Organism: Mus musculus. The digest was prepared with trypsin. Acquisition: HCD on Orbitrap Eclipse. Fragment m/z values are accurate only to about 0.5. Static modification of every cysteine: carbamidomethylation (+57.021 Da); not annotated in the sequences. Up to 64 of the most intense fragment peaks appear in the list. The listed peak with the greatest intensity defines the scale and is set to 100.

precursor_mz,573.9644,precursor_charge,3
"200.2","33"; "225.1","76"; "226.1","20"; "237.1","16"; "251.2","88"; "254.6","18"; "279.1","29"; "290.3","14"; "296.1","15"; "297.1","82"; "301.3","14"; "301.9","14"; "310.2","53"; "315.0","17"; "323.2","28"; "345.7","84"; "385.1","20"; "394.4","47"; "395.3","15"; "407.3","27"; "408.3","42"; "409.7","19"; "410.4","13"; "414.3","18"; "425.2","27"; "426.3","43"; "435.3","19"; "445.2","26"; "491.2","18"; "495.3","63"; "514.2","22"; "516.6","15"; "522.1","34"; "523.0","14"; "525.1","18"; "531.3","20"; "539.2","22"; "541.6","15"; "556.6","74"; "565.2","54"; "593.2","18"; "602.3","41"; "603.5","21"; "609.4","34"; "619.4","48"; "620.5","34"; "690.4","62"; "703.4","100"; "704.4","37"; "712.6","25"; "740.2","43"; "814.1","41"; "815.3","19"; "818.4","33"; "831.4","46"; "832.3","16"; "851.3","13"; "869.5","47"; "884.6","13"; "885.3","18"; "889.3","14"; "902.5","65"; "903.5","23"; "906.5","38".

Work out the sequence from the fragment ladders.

Precursor m/z = 573.9644, charge = 3+, neutral mass = 1718.871 Da.

y fragments, read from the C-terminus, starting with one water and one proton (19.018):
y(n) 531.3: +512.3 = residues not identified by this step
y(n) 602.3: +71.0 = A
y(n) 703.4: +101.1 = T
y(n) 831.4: +128.0 = K/Q
y(n) 902.5: +71.1 = A
Remainder from the last y ion to MH+: 817.4 = residues not identified by this step

In the b series, reading runs from the N-terminus and begins at a proton (1.007):
b(n) 297.1: +296.1 = residues not identified by this step
b(n) 491.2: +194.1 = a gap that fits G + H, or P + P (order open)
b(n) 619.4: +128.2 = K/Q
b(n) 690.4: +71.0 = A
b(n) 818.4: +128.0 = K/Q

Result: <296.1><194.1>(K/Q)A(K/Q)A(K/Q)TA<512.3>, incomplete where a mass is shown.

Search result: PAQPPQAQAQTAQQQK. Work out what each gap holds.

PAQ accounts for the 296.1 gap (calc. 296.148).
PP accounts for the 194.1 gap (calc. 194.106).
QQQK accounts for the 512.3 gap (calc. 512.271).
The whole peptide comes to 1718.870 Da, against 1718.871 measured.

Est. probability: 0.99
Annotation: y4 = 531.3, y5 = 602.3, y5^2 = 301.9, y6 = 703.4, y7 = 831.4, y8 = 902.5, y13^2 = 712.6, b3 = 297.1, b5 = 491.2, b6 = 619.4, b7 = 690.4, b8 = 818.4, b8^2 = 409.7, b9^2 = 445.2, y4-NH3 = 514.2, b3-H2O = 279.1, y5 M+1 = 603.5, y6 M+1 = 704.4, y7 M+1 = 832.3, y8 M+1 = 903.5